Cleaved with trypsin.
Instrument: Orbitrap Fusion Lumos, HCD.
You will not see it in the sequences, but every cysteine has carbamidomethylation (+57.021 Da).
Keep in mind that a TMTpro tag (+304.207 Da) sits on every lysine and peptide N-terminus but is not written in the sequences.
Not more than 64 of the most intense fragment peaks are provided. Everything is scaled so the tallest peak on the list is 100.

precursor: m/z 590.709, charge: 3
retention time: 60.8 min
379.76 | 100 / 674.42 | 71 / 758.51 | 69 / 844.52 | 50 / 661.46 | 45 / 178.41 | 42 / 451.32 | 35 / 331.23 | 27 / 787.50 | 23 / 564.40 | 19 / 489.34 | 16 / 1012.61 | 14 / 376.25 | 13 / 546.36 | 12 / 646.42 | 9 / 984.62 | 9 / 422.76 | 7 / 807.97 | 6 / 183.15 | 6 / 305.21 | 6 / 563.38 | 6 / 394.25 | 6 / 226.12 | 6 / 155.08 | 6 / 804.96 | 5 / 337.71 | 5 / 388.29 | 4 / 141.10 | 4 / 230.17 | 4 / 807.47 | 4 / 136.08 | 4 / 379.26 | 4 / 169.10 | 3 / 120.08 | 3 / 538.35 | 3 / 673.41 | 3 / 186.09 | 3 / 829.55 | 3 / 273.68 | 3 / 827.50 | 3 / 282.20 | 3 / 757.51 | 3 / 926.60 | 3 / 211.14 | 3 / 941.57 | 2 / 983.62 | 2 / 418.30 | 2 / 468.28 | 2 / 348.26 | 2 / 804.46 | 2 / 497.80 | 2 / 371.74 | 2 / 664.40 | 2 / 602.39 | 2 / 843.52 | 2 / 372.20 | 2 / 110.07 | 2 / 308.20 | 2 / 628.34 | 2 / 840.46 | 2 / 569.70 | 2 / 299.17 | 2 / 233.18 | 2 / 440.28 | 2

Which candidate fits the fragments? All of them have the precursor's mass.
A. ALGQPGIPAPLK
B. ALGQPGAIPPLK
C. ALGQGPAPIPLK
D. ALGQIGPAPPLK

D fits best. Per candidate, the matched b and y ions number 10 for A, 11 for B, 8 for C and 17 for D.

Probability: 0.99
Peak identities:
* 451.32 = y1 +K
* 564.40 = y2 +L
* 661.46 = y3 +P
* 331.23 = y3²⁺
* 758.51 = y4 +P
* 379.76 = y4²⁺
* 829.55 = y5 +A
* 926.60 = y6 +P
* 983.62 = y7 +G
* 376.25 = b1 +A
* 489.34 = b2 +L
* 546.36 = b3 +G
* 674.42 = b4 +Q
* 787.50 = b5 +I
* 844.52 = b6 +G
* 941.57 = b7 +P
* 1012.61 = b8 +A
* 827.50 = b6-NH3
* 348.26 = a1
* 646.42 = a4
* 984.62 = a8
* 141.10 = internal-PA-CO
* 155.08 = internal-GP
* 169.10 = internal-PA
* 183.15 = internal-PL-CO
* 186.09 = internal-GQ
* 211.14 = internal-PL
* 226.12 = internal-GPA
* 299.17 = internal-LGQ
* 308.20 = internal-PPL
* 305.21 = tag ion